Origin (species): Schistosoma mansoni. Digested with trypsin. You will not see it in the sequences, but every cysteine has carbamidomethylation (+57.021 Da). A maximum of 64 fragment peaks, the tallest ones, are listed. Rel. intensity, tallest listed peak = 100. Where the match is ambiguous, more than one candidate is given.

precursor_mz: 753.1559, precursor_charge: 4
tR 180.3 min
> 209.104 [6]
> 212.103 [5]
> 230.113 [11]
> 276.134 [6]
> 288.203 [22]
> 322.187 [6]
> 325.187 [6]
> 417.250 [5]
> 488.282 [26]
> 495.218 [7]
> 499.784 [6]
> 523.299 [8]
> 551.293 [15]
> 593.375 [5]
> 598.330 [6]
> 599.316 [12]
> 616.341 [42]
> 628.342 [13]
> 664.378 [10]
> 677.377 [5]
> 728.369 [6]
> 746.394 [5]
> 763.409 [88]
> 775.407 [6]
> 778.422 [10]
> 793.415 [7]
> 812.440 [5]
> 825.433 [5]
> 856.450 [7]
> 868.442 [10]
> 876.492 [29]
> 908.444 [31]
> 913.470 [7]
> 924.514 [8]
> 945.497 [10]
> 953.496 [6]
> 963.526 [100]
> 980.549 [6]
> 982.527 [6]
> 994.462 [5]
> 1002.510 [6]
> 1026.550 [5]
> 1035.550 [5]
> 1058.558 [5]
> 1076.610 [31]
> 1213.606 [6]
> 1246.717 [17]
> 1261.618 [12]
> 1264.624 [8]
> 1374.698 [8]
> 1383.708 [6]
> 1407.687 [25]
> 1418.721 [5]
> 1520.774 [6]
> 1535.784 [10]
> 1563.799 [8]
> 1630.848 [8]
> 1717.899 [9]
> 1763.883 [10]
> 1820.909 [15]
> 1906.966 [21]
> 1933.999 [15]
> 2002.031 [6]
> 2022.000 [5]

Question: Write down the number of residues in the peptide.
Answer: Its length is 27 residues.

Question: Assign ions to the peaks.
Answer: 288.203 y2, 417.250 y3, 488.282 y4, 616.341 y5, 763.409 y6, 876.492 y7, 963.526 y8, 1076.610 y9, 1246.717 y11, 230.113 b3, 551.293 b6, 664.378 b7, 793.415 b8, 908.444 b9, 1407.687 b13, 1535.784 b14, 1763.883 b16, 1820.909 b17, 1933.999 b18, 598.330 y5-H2O, 599.316 y5-NH3, 212.103 b3-H2O, 325.187 b4-H2O, 775.407 b8-H2O, 1630.848 b15-H2O, 1058.558 b20-H2O++, 523.299 a6, 209.104 internal AH, 276.134 internal FQ, 322.187 internal LAH, 495.218 internal HLED

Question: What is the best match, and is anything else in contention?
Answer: AGTLAHLEDLRDDKLN[Deamidated]GIISLFQAEIR (85%)

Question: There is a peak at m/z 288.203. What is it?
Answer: For m/z 288.203, the assignment is y2: the last 2 residues (IR), charge 1+.